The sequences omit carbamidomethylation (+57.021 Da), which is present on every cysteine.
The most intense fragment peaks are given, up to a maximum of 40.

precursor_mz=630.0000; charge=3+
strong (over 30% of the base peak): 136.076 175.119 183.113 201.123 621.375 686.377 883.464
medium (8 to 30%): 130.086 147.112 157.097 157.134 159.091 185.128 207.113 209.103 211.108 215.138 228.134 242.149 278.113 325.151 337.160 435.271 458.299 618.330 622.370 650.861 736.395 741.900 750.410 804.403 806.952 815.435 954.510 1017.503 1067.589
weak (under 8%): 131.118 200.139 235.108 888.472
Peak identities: 175.12 y1 | 435.27 y3 | 621.38 y5 | 736.40 y6 | 883.46 y7 | 954.51 y8 | 1067.59 y9 | 228.13 b2 | 211.11 b2-NH3 | 200.14 a2 | 337.16 int. QAH
Top candidate: LNQQAHQLAFDSVFLR via the M+1 peak
Assignment confidence: strong, 85%
Also possible: none
Modified residues: none | Elemental formula: C85H131N25O24 | Theoretical neutral mass: 1885.9799 Da | Intensity explained: 32% | Cleavages seen: 8 of 15 | Measured neutral mass: 1886.978 Da (M+1 peak) | Order taken from the database: L1-N2, Q3-Q7, S12-V13, F14-L15

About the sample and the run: Organism(s): Homo sapiens. Sample details: material: lung tissue; clinical group: lung squamous cell carcinoma tumor; method: label-free LC-MS/MS, Q Exactive, basic reversed-phase fractionation; fraction: bRPLC fraction 11. Proteolysis was carried out with trypsin. MS2 fragmentation method: HCD.